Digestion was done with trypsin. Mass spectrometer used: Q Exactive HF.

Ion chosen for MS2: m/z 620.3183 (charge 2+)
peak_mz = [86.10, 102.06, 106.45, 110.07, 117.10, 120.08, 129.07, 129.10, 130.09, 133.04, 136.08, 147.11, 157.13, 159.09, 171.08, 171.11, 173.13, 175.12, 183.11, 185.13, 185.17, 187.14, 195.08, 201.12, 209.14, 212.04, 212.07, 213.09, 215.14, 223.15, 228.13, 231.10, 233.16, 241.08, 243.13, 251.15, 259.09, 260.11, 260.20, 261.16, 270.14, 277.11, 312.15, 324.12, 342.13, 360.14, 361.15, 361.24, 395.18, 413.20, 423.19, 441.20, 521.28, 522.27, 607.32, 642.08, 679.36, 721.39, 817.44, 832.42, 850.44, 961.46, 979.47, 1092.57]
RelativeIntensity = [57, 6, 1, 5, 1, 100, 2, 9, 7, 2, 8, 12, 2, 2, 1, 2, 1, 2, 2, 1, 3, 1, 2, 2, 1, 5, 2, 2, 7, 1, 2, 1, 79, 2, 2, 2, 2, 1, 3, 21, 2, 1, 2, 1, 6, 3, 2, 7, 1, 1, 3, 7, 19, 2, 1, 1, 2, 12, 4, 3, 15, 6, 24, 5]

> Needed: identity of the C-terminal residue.
Lysine [K].

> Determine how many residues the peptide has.
Number of residues: 10.

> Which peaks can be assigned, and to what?
y1+ 147.11; y2+ 260.20; y3+ 361.24; y4+ 521.28; y6+ 721.39; y7+ 850.44; y8+ 979.47; y9+ 1092.57; b2+ 261.16; y1-H2O+ 129.10; y1-NH3+ 130.09; y7-H2O+ 832.42; y8-H2O+ 961.46; a2+ 233.16; internal-TV-CO 173.13; internal-TV-H2O 183.11; internal-TL-CO 187.14; internal-TV 201.12; internal-ET-H2O 213.09; internal-TL 215.14; internal-ET 231.10; internal-EE-H2O 241.08; internal-LE 243.13; internal-EE 259.09; internal-EET-H2O 342.13; internal-EET 360.14; internal-TVC(cam) 361.15; imm L/I 86.10; imm E 102.06; imm F 120.08; imm C(cam) 133.04

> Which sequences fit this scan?
FLEETVC(cam)TLK
Estimated probability: 0.99

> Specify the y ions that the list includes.
y1, y2, y3, y4, y6, y7, y8 and y9.

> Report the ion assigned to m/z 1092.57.
The ion at m/z 1092.57 is y9+, corresponding to the last 9 residues (LEETVCTLK), charge 1+.

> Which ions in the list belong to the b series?
b2.

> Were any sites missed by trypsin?
No missed sites.